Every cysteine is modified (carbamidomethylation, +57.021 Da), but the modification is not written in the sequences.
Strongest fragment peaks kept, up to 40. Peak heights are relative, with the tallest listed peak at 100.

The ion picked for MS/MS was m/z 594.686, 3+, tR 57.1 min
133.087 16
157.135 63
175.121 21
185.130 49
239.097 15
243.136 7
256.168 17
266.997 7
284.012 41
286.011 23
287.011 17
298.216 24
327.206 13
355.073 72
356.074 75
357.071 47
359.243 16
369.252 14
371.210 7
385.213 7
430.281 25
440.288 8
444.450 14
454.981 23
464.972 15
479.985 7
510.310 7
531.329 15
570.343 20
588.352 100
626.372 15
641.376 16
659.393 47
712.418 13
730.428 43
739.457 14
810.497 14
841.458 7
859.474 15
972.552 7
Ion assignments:
y1 175.121
y3 359.243
y4 430.281
y5 531.329
y6 588.352
y7 659.393
y8 730.428
y9 859.474
y10 972.552
b2 185.130
b3 298.216
b4 369.252
b5 440.288
b7 739.457
b8 810.497
y6-H2O 570.343
y7-H2O 641.376
y8-H2O 712.418
y9-H2O 841.458
a2 157.135
internal LE 243.136
internal LAA 256.168
internal ALW 371.210
internal ALEA 385.213
Putative peptide: ALLAALWALEAAGTAALR (98%)
Modified residues: none | Matched intensity: 58% | Bond coverage: 14 of 17 | Protein: Deoxyribonuclease-1-like 2 (DNASE1L2, Q92874) | Protein positions: 6-23 | Species: Homo sapiens | Precursor neutral mass: 1781.036 Da | Stretches of unproven order: A1-L2, L6-W7, A16-L17

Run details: The biological material was derived from Homo sapiens. The digestion used trypsin. Precursors were fragmented using HCD.